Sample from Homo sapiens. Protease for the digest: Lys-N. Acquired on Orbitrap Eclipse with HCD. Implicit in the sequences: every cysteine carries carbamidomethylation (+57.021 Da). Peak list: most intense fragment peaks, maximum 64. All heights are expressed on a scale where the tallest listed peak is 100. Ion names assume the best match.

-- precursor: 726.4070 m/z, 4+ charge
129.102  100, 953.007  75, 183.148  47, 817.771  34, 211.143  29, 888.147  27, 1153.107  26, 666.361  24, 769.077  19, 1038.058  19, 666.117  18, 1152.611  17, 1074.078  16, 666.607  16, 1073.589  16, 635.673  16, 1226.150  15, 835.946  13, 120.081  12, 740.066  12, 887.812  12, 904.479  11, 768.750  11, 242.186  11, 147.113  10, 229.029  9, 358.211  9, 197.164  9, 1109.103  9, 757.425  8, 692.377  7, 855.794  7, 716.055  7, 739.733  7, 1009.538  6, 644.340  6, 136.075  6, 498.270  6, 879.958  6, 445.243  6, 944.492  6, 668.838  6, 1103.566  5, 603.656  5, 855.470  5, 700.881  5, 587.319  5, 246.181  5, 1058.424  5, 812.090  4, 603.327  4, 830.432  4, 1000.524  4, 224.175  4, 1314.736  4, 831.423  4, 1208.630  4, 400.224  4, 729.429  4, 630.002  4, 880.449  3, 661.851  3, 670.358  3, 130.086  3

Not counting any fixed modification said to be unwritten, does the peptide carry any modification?
Modifications to report: none.

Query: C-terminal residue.
K (lysine).

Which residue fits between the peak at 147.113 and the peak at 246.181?
For a gap of 99.068, the match is valine (V), with residue mass 99.068.

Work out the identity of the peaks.
| m/z | ion |
|---|---|
| 147.113 | y1 |
| 246.181 | y2 |
| 1314.736 | y12 |
| 835.946 | y15^2 |
| 904.479 | y16^2 |
| 603.327 | y16^3 |
| 953.007 | y17^2 |
| 635.673 | y17^3 |
| 1009.538 | y18^2 |
| 1038.058 | y19^2 |
| 692.377 | y19^3 |
| 1073.589 | y20^2 |
| 716.055 | y20^3 |
| 1109.103 | y21^2 |
| 739.733 | y21^3 |
| 1152.611 | y22^2 |
| 768.750 | y22^3 |
| 1226.150 | y23^2 |
| 817.771 | y23^3 |
| 855.470 | y24^3 |
| 887.812 | y25^3 |
| 242.186 | b2 |
| 1208.630 | b22^2 |
| 129.102 | y1-H2O |
| 130.086 | y1-NH3 |
| 944.492 | y17-NH3^2 |
| 224.175 | b2-H2O |
| 183.148 | int IP-CO |
| 211.143 | int IP |
| 358.211 | int PIF |
| 445.243 | int PIFS |
| 587.319 | int PIFSAA |
| 120.081 | imm. F |
| 603.656 | y16^3 M+1 |
| 740.066 | y21^3 M+1 |
| 888.147 | y25^3 M+1 |
| 1153.107 | y22^2 M+1 |

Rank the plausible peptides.
1. KIPIFSAAGLPHNEIAAQICRQAGLVK - 99%

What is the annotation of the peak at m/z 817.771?
The ion observed at m/z 817.771 is y23^3. It represents the last 23 residues (FSAAGLPHNEIAAQICRQAGLVK), charge 3+.

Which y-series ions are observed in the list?
y1, y2, y12, y15, y16, y17, y18, y19, y20, y21, y22, y23, y24 and y25.